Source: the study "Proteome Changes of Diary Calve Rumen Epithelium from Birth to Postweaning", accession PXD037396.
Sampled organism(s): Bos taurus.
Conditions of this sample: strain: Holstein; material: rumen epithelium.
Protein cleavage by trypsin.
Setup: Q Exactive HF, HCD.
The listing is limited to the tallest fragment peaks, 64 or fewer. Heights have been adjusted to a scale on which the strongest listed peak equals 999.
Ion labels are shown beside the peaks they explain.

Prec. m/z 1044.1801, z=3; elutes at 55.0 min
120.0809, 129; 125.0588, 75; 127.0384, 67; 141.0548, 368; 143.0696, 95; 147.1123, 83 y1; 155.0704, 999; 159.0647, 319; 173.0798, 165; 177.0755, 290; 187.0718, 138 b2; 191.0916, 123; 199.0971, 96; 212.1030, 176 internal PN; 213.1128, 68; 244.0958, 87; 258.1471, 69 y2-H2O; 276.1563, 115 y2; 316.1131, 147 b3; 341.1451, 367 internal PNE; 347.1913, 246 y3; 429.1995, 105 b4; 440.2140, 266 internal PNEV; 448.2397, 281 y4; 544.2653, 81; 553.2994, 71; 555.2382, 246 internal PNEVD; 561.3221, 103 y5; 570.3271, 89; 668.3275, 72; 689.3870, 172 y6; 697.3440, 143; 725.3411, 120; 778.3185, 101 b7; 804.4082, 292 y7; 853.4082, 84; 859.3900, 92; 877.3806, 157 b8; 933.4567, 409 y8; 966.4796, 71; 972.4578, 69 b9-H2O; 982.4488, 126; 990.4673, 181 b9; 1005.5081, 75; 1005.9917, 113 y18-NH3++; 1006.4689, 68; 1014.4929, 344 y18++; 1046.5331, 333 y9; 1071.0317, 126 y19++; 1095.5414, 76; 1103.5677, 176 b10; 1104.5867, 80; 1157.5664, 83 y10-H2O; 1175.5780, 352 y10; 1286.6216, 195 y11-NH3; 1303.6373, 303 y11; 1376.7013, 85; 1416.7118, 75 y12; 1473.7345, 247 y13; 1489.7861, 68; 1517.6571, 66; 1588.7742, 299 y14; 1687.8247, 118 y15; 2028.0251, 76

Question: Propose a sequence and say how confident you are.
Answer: GEELSMMVLLPNEVDGLQELEDQLTAEK, 0.99

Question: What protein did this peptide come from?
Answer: Serpin domain-containing protein (LOC107131803, A0A3Q1LMW6), residues 238 to 265 (other genes whose proteins hold it: 3).